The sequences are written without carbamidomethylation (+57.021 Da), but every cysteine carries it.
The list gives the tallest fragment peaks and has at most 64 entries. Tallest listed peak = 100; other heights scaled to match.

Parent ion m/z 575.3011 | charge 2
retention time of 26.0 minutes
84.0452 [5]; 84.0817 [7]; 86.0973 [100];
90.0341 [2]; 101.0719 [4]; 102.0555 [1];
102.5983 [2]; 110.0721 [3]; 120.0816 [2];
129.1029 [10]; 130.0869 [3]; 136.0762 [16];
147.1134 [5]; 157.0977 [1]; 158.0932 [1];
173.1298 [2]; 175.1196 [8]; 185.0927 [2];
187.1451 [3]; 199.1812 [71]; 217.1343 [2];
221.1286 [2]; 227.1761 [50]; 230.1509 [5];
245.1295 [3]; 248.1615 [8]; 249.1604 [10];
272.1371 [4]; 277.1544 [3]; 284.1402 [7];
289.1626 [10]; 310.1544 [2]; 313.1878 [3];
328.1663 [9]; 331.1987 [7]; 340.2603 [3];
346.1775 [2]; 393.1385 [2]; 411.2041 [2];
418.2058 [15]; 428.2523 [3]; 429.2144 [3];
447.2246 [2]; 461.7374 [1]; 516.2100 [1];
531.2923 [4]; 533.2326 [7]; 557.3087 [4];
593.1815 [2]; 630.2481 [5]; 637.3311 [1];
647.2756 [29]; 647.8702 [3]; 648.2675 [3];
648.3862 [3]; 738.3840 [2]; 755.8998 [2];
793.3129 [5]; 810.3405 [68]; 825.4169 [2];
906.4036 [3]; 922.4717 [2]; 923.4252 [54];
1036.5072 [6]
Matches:
* LLIYNDENR (confidence 99%)
Theoretical neutral mass: 1148.5826 Da | Precursor mass error: +4.4 ppm | Backbone bonds with an ion: 8 of 8 | Source protein: Ig-like domain-containing protein (A0A452QJG8) | Location: 72-80 | Residues the ladder does not order: none
Ions assigned:
175.12: y1
289.16: y2
418.21: y3
533.23: y4
647.28: y5
810.34: y6
923.43: y7
1036.51: y8
227.18: b2
340.26: b3
158.09: y1-NH3
272.14: y2-NH3
516.21: y4-NH3
630.25: y5-NH3
793.31: y6-NH3
906.40: y7-NH3
199.18: a2
249.16: internal-IY-CO
277.15: internal-IY
393.14: internal-YND
84.05: E-H2O immonium
86.10: L/I immonium
102.06: E immonium
136.08: Y immonium

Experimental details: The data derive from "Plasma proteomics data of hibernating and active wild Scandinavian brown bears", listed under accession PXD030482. The sample comes from Ursus arctos arctos. The digest was prepared with trypsin. For these measurements the instrument was Q Exactive HF and fragmentation was done by HCD.